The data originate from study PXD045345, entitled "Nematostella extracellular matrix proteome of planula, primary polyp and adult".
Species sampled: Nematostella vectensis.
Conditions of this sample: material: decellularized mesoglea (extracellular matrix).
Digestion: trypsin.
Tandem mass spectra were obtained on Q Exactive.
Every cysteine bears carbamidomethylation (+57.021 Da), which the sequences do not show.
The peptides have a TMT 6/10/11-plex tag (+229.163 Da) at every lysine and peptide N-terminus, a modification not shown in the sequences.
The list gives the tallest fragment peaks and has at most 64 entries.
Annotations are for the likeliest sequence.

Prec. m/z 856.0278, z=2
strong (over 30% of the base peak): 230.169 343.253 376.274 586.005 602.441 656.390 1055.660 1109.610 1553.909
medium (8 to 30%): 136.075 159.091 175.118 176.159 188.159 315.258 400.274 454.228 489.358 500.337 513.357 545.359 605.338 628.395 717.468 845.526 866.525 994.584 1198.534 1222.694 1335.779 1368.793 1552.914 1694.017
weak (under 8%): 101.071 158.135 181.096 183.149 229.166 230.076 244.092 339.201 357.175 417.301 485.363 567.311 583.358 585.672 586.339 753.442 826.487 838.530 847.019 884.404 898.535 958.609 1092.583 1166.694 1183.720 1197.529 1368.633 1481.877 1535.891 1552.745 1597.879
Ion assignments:
m/z 376.274: y1
m/z 489.358: y2
m/z 602.441: y3
m/z 717.468: y4
m/z 845.526: y5
m/z 958.609: y6
m/z 1055.660: y7
m/z 1183.720: y8
m/z 1368.793: y10
m/z 343.253: b1
m/z 400.274: b2
m/z 656.390: b4
m/z 753.442: b5
m/z 866.525: b6
m/z 994.584: b7
m/z 1109.610: b8
m/z 1222.694: b9
m/z 1335.779: b10
m/z 1166.694: y8-NH3
m/z 583.358: y8-H2O²⁺
m/z 1092.583: b8-NH3
m/z 315.258: a1
m/z 500.337: a3
m/z 628.395: a4
m/z 838.530: a6
m/z 847.019: parent-H2O²⁺
m/z 244.092: int. QD
m/z 339.201: int. QPL
m/z 357.175: int. LQD
m/z 454.228: int. PLQD
m/z 567.311: int. PLQDL
m/z 101.071: immonium Q
m/z 230.169: intact tag
Suggested sequence: LGQQPLQDLIK (confidence 0.99)
PTMs: only the fixed ones | Chemical formula: C72[13C]8H137N17[15N]2O21 | Calculated monoisotopic mass: 1710.0446 Da | Mass error: -2.0 ppm | Bonds covered: 10 of 10 | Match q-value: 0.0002 | Protein: Endothelin-converting enzyme 1 (NEMVEDRAFT_v1g172129, A7SMH5) | Protein positions: 87-97 | Organism: Nematostella vectensis